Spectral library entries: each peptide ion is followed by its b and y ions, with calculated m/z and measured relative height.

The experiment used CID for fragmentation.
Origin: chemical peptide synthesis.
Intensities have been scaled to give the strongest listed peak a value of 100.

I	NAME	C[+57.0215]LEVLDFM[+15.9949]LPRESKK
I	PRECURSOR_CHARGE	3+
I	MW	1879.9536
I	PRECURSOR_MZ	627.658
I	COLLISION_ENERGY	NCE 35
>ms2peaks
246.145  15 y4++ | 274.122  10 b2 | 275.208  1 y2 | 372.722  1 y6++ | 403.165  19 b3 | 429.264  1 y7++ | 502.233  8 b4 | 502.781  3 y8++ |
576.316  20 y9++ | 615.317  17 b5 | 633.829  2 y10++ | 690.371  44 y11++ | 730.344  4 b6 | 739.905  42 y12++ | 744.436  3 y6 | 760.368  2 b12++ |
803.884  1 b13++ | 804.427  100 y13++ | 860.969  4 y14++ | 867.931  2 b14++ | 877.412  1 b7

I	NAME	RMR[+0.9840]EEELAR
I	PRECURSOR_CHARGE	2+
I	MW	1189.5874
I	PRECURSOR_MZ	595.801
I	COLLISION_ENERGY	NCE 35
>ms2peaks
359.240  3 y3 | 452.230  5 y7++ | 488.283  2 y4 | 517.750  7 y8++ | 574.277  100 b4 | 703.319  1 b5 | 832.362  2 b6 | 1016.483  2 b8

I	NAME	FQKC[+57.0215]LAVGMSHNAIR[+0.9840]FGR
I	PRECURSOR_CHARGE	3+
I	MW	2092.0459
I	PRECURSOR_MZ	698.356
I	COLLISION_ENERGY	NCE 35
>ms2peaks
232.140  2 y2 | 276.134  17 b2 | 379.209  13 y3 | 404.229  3 b3 | 486.262  6 y8++ | 518.259  2 b9++ | 529.778  5 y9++ | 536.294  10 y4 |
561.775  2 b10++ | 564.260  8 b4 | 595.298  4 y10++ | 623.809  16 y11++ | 630.305  9 b11++ | 649.378  13 y5 | 673.343  13 y12++ | 677.344  29 b5 |
687.326  71 b12++ | 708.862  7 y13++ | 720.415  9 y6 | 722.845  11 b13++ | 748.381  6 b6 | 765.404  14 y14++ | 779.387  7 b14++ | 834.458  16 y7 |
845.419  53 y15++ | 847.449  11 b7 | 857.929  3 b15++ | 904.471  3 b8 | 909.467  100 y16++ | 931.464  4 b16++ | 959.974  2 b17++ | 971.517  5 y8 |
973.496  3 y17++ | 1035.511  4 b9 | 1058.549  3 y9 | 1122.543  4 b10 | 1246.611  4 y11

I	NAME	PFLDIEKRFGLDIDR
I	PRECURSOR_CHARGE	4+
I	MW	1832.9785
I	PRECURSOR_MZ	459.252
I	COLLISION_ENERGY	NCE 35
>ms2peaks
175.119  15 y1 | 245.128  9 b2 | 259.632  1 y4++ | 290.146  6 y2 | 358.213  4 b3 | 373.880  10 y9+++ | 401.889  1 b10+++ | 403.230  12 y3 |
416.895  3 y10+++ | 439.584  3 b11+++ | 454.589  8 y11+++ | 473.239  31 b4 | 477.926  11 b12+++ | 492.932  6 y12+++ | 496.270  6 y8++ | 500.285  1 b8++ |
515.621  1 b13+++ | 518.257  11 y4 | 530.626  55 y13+++ | 553.963  37 b14+++ | 560.317  49 y9++ | 573.819  2 b9++ | 579.649  100 y14+++ | 586.324  5 b5 |
602.330  3 b10++ | 624.838  10 y10++ | 631.341  1 y5 | 658.872  3 b11++ | 681.380  5 y11++ | 688.362  1 y6 | 715.366  2 b6 | 716.385  7 b12++ |
738.894  13 y12++ | 795.436  1 y13++

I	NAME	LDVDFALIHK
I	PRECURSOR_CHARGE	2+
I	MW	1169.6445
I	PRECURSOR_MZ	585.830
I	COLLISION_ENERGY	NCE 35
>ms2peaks
229.118  15 b2 | 284.172  10 y2 | 328.187  6 b3 | 364.726  7 y6++ | 397.256  17 y3 | 422.240  3 y7++ | 443.214  15 b4 | 471.774  100 y8++ |
510.340  22 y4 | 512.777  4 b9++ | 529.287  24 y9++ | 581.377  4 y5 | 661.319  10 b6 | 728.445  51 y6 | 774.403  10 b7 | 843.472  50 y7 |
887.487  7 b8 | 942.541  36 y8 | 1024.546  24 b9 | 1057.568  6 y9